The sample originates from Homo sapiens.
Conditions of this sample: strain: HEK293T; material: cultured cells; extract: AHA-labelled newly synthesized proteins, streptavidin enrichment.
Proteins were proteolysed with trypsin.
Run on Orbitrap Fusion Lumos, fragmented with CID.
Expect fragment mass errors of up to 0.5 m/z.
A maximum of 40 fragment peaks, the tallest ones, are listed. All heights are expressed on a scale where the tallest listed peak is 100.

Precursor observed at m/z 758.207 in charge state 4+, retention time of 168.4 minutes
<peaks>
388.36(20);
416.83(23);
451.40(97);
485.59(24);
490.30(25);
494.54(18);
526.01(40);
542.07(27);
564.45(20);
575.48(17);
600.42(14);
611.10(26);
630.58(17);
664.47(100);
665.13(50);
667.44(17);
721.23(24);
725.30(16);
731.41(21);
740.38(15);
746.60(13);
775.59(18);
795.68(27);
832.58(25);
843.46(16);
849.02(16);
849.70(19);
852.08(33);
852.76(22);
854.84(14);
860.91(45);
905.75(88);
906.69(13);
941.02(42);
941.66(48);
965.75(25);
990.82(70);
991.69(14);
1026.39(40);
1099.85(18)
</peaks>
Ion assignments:
451.40: y1 +K[TMTpro]
564.45: y2 +I
775.59: y4 +PN
388.36: y4++
832.58: y5 +G
416.83: y5++
490.30: y6++ +M[Oxidation]
526.01: y7++ +A
575.48: y8++ +V
611.10: y9++ +A
667.44: y10++ +L
731.41: y11++ +Q
795.68: y12++ +Q
852.08: y13++ +L
965.75: y15++ +NI
630.58: b3 +[TMTpro]-ILV
849.02: b12++
905.75: b13++ +L
941.02: b14++ +A
990.82: b15++ +V
1026.39: b16++ +A
1099.85: b17++ +M[Oxidation]
Best hit: [TMTpro]-ILVQQTLNILQQLAVAM[Oxidation]GPNIK[TMTpro]
Confidence: almost certain, 99%
Elemental formula: C124[13C]14H239N31[15N]4O37S
Monoisotopic mass: 3028.7968 Da
Explained intensity: 60%
Bond coverage: 14 of 21
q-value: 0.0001
Protein: Cytoskeleton-associated protein 5 (CKAP5, Q14008)
Residues: 915-936
Observed mass: 3028.799 Da